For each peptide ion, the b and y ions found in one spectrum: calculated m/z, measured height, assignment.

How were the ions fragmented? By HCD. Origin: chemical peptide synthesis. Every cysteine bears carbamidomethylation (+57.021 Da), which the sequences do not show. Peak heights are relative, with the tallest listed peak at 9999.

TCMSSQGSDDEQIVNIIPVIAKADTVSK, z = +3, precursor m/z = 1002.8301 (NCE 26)
147.113 (866) y1, 262.086 (4887) b2, 393.126 (2386) b3, 434.261 (565) y4, 480.158 (988) b4, 564.835 (4904) y11^2, 621.377 (1186) y12^2, 695.249 (866) b6,
734.940 (1022) y14^2, 748.420 (640) y7, 784.475 (635) y15^2, 819.457 (1505) y8, 1128.110 (701) y21^2, 1128.662 (9999) y11, 1156.621 (3332) y22^2, 1220.650 (1236) y23^2,
1241.746 (1913) y12, 1264.166 (1554) y24^2, 1307.682 (2179) y25^2, 1468.873 (1058) y14

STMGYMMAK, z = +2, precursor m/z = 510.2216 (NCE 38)
147.113 (9999) y1, 189.087 (5400) b2, 218.150 (6884) y2, 349.190 (7192) y3, 480.231 (4440) y4, 643.294 (1972) y5, 700.316 (9867) y6, 831.356 (3662) y7

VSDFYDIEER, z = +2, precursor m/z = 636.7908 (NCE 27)
175.119 (724) y1, 187.108 (3933) b2, 302.135 (4536) b3, 304.162 (1451) y2, 412.693 (257) y6^2, 433.204 (2003) y3, 449.203 (1036) b4, 486.227 (611) y7^2,
543.741 (139) y8^2, 546.288 (3017) y4, 587.257 (251) y9^2, 612.266 (428) b5, 661.315 (7338) y5, 727.293 (297) b6, 824.378 (9999) y6, 840.377 (104) b7,
971.447 (4831) y7, 1086.474 (8085) y8, 1173.506 (6352) y9

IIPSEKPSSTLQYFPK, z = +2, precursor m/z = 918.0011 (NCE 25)
227.175 (221) b2, 244.166 (529) y2, 391.234 (180) y3, 540.303 (56) b5, 554.297 (91) y4, 641.356 (33) b12^2, 648.353 (158) y11^2, 668.398 (97) b6,
682.356 (38) y5, 712.875 (111) y12^2, 756.391 (67) y13^2, 795.440 (31) y6, 804.917 (9999) y14^2, 861.459 (273) y15^2, 896.488 (41) y7, 983.520 (38) y8,
1040.562 (30) b10, 1070.552 (77) y9, 1167.604 (1562) y10, 1281.705 (46) b12, 1295.699 (204) y11, 1424.742 (83) y12, 1444.768 (75) b13, 1511.774 (107) y13,
1591.837 (296) b14, 1608.827 (699) y14